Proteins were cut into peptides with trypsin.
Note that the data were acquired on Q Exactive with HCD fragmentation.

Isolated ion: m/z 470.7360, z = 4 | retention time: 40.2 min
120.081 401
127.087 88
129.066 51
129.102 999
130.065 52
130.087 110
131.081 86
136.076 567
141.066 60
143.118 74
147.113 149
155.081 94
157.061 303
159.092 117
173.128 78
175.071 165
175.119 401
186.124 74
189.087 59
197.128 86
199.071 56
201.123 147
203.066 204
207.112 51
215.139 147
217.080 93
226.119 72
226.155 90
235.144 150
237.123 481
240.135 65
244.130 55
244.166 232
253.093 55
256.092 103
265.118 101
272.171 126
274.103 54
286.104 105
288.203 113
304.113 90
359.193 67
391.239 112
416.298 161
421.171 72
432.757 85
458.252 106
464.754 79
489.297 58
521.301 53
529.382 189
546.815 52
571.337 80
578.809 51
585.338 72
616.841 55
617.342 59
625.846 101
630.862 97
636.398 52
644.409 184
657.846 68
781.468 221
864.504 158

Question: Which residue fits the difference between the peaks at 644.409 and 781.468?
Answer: Taking the difference yields 137.059, in agreement with histidine (H), residue mass 137.059.

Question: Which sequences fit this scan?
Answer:
* SDTYVGTDIM(+15.99)HDIKLR - high

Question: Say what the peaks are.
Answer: imm(Y) = 136.076 | a(2) = 175.071 | y(1) = 175.119 | b(2) = 203.066 | GTD-H2O internal = 256.092 | GTD internal = 274.103 | b(3)-H2O = 286.104 | y(2) = 288.203 | b(3) = 304.113 | y(6)++ = 391.239 | y(3) = 416.298 | y(7)-CH4SO++ = 432.757 | y(7)++ = 464.754 | y(8)-CH4SO++ = 489.297 | y(8)++ = 521.301 | y(4) = 529.382 | y(9)-CH4SO++ = 546.815 | y(9)++ = 578.809 | y(11)-CH4SO++ = 625.846 | y(5) = 644.409 | y(11)++ = 657.846 | y(6) = 781.468 | y(7)-CH4SO = 864.504